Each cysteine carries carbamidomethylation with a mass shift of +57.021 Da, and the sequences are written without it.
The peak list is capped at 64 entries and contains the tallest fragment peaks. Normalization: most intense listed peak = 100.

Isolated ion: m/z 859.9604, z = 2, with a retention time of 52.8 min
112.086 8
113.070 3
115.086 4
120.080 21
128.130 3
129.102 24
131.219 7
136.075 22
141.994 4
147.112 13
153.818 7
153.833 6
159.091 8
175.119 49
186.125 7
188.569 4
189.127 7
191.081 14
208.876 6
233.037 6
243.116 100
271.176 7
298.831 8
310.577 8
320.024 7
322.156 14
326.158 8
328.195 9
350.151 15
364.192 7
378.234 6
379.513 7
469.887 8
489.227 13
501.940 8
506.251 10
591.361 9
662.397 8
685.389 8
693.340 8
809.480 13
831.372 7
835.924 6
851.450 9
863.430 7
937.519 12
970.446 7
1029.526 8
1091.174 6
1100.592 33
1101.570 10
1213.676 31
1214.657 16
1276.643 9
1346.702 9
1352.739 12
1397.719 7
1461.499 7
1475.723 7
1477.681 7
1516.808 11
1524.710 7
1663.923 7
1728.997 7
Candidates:
- YWRLYQFAFVGLR, 0.99
Modified residues: none
Error: -1.8 ppm
Explained intensity: 40%
Residues whose order the peaks leave open: Y1-W2, Q6-F7, F9-L12
Assignments: 112.086 is imm R-NH3; 120.080 is imm F; 136.075 is imm Y; 159.091 is imm W; 175.119 is y1+; 271.176 is y2-NH3+; 322.156 is a2+; 328.195 is y3-NH3+; 350.151 is b2+; 489.227 is b3-NH3+; 506.251 is b3+; 591.361 is y5+; 662.397 is y6+; 685.389 is y11++; 851.450 is precursor-NH3++; 937.519 is y8+; 1100.592 is y9+; 1213.676 is y10+; 1352.739 is y11-NH3+

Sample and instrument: Experimental condition: run type: standard. The data were collected using HCD fragmentation. Source: synthetic peptides.